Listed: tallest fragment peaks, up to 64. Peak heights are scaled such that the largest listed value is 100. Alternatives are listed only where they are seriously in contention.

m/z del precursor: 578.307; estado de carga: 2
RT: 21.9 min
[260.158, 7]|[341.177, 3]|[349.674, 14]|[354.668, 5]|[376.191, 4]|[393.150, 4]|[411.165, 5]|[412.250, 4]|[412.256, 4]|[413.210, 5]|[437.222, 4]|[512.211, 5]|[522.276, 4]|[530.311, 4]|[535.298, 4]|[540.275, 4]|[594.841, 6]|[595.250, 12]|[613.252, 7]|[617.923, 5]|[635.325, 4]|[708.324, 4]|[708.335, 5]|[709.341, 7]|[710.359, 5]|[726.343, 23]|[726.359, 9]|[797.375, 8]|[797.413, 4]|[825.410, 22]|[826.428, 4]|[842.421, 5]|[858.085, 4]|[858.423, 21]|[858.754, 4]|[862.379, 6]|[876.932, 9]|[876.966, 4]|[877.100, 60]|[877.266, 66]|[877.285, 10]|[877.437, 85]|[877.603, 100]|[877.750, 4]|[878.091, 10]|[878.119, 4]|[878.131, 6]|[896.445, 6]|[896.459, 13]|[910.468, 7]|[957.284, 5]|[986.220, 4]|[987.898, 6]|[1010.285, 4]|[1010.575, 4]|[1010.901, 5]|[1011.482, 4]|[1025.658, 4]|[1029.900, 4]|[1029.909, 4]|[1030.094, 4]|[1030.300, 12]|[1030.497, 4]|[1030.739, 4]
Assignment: SAHDTTLVALQ (0.99)
Modifications: none; Chemical formula: C49H82N14O18; Theoretical neutral mass: 1154.5932 Da; Intensity explained: 17%; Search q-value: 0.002; Observed mass: 1154.599 Da; Residues whose order the peaks leave open: S1-D4, L10-Q11
Peak annotations:
- b(7), 726.343
- b(8), 825.410
- b(6)-H2O, 595.250
- y(2), 260.158
- b(6), 613.252
- b(9), 896.445
- b(8)^2, 413.210
- b(7)-H2O, 708.335
- b(5), 512.211
- b(7)-H2O^2, 354.668
- b(4), 411.165
- b(4)-H2O, 393.150
- a(8), 797.413
- y(4)-H2O, 412.256

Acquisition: The sample material stems from Mus musculus. The peptides under study were measured in the absence of a protease digestion step. Analysis was carried out on timsTOF HT.